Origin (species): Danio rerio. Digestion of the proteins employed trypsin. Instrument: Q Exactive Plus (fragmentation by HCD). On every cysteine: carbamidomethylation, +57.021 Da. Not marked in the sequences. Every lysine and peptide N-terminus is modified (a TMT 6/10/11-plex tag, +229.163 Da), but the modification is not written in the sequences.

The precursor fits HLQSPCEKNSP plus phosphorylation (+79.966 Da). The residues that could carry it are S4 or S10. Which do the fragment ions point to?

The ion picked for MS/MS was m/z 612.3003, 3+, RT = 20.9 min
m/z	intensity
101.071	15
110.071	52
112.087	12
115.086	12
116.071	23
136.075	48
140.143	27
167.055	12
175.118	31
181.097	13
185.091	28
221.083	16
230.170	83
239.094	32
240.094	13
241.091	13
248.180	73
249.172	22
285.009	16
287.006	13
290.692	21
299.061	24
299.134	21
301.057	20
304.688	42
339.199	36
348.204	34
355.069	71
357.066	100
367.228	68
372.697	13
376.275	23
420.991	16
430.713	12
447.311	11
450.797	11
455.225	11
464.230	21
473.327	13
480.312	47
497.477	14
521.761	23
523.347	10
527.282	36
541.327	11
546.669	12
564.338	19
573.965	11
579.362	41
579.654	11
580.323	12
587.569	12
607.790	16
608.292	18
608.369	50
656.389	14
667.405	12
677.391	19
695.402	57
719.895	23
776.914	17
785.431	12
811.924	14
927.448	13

Localization to S10 is in line with b(4)²⁺ at 348.204, b(4) at 695.402 and b(8)²⁺ at 719.895; localization to S4 is not. The site of modification is S10; the peptide is HLQSPCEKNS[Phospho]P.

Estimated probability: 0.99
Fragment ions: intact tag (230.170) | b(1) (367.228) | b(4) (695.402) | imm. H (110.071) | b(3) (608.369) | b(2) (480.312) | b(3)²⁺ (304.688) | b(4)-H2O²⁺ (339.199) | b(4)²⁺ (348.204) | y(2)-H3PO4 (185.091) | y(1) (116.071) | b(8)²⁺ (719.895) | y(7)-H3PO4²⁺ (521.761) | y(3)-H3PO4 (299.134) | b(4)-H2O (677.391) | b(9)²⁺ (776.914) | imm. Q (101.071) | y(4)-H3PO4 (656.389) | a(4) (667.405) | y(5)-H3PO4 (785.431)